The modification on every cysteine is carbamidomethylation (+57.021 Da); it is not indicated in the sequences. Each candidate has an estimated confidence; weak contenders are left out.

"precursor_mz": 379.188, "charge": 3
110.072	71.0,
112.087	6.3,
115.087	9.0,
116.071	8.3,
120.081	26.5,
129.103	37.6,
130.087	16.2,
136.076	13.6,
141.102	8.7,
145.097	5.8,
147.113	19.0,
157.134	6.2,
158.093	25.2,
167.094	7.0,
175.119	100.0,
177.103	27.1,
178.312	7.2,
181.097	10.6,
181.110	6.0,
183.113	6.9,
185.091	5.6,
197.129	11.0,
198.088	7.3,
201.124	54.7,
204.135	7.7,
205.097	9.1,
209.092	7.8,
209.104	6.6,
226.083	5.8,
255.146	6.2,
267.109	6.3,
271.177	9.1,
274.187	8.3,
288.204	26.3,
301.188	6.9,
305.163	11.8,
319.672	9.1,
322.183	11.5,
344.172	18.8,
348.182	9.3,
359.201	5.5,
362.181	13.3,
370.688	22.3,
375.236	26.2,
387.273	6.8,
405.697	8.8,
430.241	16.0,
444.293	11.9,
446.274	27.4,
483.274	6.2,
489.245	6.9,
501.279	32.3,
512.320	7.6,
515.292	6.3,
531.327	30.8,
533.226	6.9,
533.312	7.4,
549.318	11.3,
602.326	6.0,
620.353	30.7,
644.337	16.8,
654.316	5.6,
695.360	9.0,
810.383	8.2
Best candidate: DLPDGHAASPR [99%]
PTMs: none
Chemical formula: C47H74N16O17
Theoretical neutral mass: 1134.5418 Da
Protein match: Calmodulin-regulated spectrin-associated protein 3 (CAMSAP3, Q9P1Y5)
Measured neutral mass: 1134.542 Da
Order taken from the database: D1-P3, S9-P10
Peak identities:
110.072 imm H
112.087 imm R-NH3
158.093 y1-NH3
175.119 y1
201.124 a2
255.146 y2-NH3
319.672 y6^2
348.182 y7^2
359.201 y3
405.697 y8^2
430.241 y4
501.279 y5
695.360 y7
810.383 y8

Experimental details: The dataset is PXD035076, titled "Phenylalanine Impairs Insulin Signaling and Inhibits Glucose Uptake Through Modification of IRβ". Species sampled: Homo sapiens. Experimental condition: strain: HepG2; material: cells; genotype: ectopic expression of FLAG-tagged insulin receptor; extract: anti-FLAG immunoprecipitation of insulin receptor, on-bead trypsin digest. Proteins were digested with trypsin. Precursors were fragmented using HCD; instrument: Orbitrap Fusion Lumos.